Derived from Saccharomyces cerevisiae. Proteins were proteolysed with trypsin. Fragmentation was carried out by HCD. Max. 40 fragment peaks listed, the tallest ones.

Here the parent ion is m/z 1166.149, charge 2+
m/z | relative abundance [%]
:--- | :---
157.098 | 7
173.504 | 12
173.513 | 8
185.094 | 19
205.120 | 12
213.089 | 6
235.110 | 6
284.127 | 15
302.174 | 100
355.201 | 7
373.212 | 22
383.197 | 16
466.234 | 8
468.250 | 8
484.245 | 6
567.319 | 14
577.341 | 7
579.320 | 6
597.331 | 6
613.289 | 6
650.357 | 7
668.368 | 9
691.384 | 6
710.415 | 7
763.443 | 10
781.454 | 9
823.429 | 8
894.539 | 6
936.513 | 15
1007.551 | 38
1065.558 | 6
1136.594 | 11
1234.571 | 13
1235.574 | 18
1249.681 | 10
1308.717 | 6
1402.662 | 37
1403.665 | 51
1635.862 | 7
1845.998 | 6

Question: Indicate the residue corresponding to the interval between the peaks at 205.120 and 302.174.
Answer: Difference 97.054, in line with proline (P) (residue mass 97.053).

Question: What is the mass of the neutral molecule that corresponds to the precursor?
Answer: Mass (neutral) 2330.283 Da, computed as (m/z − 1.00728) × 2.

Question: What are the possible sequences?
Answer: ALPDAVTIIEPKEEEPILAPSV
Probability correct: 99%

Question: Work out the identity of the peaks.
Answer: 205.120 is y2, 302.174 is y3, 373.212 is y4, 1308.717 is y12, 468.250 is b5, 567.319 is b6, 668.368 is b7, 781.454 is b8, 894.539 is b9, 1635.862 is b15, 1845.998 is b17, 355.201 is y4-H2O, 936.513 is y9-H2O, 1065.558 is y10-H2O, 597.331 is y11-H2O^2, 650.357 is b7-H2O, 763.443 is b8-H2O, 157.098 is PS-CO internal, 185.094 is PS internal, 213.089 is PD internal, 284.127 is PDA internal, 383.197 is PDAV internal, 484.245 is EPKE internal, 613.289 is PKEEE internal

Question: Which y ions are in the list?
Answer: y2, y3, y4 and y12.

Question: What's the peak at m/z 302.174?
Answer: m/z 302.174 is y3: the last 3 residues (PSV), charge 1+.

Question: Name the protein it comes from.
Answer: Small ribosomal subunit protein uS3 (RPS3, P05750), residues 201 to 222.

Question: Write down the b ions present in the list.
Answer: b5, b6, b7, b8, b9, b15 and b17.